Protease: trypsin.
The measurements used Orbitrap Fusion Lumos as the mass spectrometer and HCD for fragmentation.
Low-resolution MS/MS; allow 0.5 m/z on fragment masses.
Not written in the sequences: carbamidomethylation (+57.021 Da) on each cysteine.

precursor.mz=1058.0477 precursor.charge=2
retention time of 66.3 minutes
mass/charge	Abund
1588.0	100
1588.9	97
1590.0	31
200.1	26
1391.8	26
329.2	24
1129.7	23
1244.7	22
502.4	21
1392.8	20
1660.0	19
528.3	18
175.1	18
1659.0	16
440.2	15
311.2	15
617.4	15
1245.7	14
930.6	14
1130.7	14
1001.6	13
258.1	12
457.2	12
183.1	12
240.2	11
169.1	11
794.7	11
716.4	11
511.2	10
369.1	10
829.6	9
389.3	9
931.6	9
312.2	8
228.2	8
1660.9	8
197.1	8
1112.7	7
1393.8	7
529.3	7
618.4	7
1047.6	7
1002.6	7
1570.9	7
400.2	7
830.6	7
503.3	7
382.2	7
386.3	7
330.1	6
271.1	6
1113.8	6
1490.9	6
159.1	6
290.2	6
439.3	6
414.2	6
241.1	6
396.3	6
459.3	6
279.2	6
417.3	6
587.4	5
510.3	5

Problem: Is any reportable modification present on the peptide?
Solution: Negative.

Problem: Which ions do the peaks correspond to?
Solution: 175.1 is y1, 183.1 is b2-NH3, 200.1 is b2, 290.2 is y2, 311.2 is b3-H2O, 329.2 is b3, 389.3 is y3, 439.3 is b4-H2O, 440.2 is b4-NH3, 457.2 is b4, 502.4 is y4, 503.3 is y4 isotope, 510.3 is b5-H2O, 511.2 is b5-NH3, 528.3 is b5, 529.3 is b5 isotope, 617.4 is y5, 618.4 is y5 isotope, 716.4 is y6, 794.7 is y14^2, 829.6 is y7, 930.6 is y8, 931.6 is y8 isotope, 1001.6 is y9, 1002.6 is y9 isotope, 1112.7 is y10-NH3, 1113.8 is y10-NH3 isotope, 1129.7 is y10, 1130.7 is y10 isotope, 1244.7 is y11, 1245.7 is y11 isotope, 1391.8 is y12, 1392.8 is y12 isotope, 1490.9 is y13, 1570.9 is y14-NH3, 1588.0 is y14, 1588.9 is y14 isotope, 1659.0 is y15, 1660.0 is y15 isotope

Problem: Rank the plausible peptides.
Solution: AQEQAPVFDQATLVDIVDR
Assignment confidence: 99%

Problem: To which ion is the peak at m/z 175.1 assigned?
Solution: m/z 175.1 represents y1, namely the last residue (R), charge 1+.

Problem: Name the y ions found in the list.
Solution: y1, y2, y3, y4, y5, y6, y7, y8, y9, y10, y11, y12, y13, y14 and y15.